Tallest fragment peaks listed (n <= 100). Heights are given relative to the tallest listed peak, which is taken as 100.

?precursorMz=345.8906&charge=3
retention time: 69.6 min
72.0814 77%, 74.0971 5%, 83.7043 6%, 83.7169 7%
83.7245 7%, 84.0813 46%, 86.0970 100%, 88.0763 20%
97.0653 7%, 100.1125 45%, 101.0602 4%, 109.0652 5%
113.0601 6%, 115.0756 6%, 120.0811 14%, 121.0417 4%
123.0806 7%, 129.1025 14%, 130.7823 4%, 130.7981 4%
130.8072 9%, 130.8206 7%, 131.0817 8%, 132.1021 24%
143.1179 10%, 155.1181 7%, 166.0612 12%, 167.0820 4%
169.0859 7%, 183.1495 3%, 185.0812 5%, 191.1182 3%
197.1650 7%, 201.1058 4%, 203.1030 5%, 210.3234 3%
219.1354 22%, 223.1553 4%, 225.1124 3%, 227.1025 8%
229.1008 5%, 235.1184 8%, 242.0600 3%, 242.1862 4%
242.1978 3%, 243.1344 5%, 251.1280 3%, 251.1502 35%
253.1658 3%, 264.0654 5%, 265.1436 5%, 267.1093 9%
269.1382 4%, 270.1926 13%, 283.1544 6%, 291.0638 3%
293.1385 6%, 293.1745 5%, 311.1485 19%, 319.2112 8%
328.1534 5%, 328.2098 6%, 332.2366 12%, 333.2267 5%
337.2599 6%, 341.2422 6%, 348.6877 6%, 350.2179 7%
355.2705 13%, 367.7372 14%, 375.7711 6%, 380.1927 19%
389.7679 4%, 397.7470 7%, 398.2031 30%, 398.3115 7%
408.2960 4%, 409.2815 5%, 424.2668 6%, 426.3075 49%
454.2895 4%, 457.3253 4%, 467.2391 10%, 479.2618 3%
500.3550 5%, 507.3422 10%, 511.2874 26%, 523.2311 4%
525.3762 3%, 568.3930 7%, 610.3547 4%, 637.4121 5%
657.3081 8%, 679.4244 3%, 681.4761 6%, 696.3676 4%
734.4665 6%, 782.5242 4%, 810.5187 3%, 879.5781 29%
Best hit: KLLAVIHEL [near certain]
Formula: C49H86N12O12 | Cleavages seen: 7 of 8 | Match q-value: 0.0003 | Precursor neutral mass: 1034.650 Da | Residues whose order the peaks leave open: H7-E8
What each peak is: Imm-V at 72.0814, Imm-K-NH3 at 84.0813, Imm-L/I at 86.0970, y1 at 132.1021, b2 at 242.1862, y2-H2O at 243.1344, b3-H2O at 337.2599, int. VIH at 350.2179, b3 at 355.2705, y3-H2O at 380.1927, y3 at 398.2031, a4 at 398.3115, b4-H2O at 408.2960, b4-NH3 at 409.2815, b4 at 426.3075, y8++ at 454.2895, int. VIHE at 479.2618, y4 at 511.2874, b5 at 525.3762, y5 at 610.3547

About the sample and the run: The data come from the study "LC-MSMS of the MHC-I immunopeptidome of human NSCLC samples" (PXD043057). The sample was sourced from Homo sapiens. Experimental condition: material: lung tumor tissue; clinical group: non-small cell lung carcinoma; extract: MHC class I immunoprecipitation (W6/32), eluted peptides. A protease was not used on the sample before the peptides were measured. The measurements were made on orbitrap.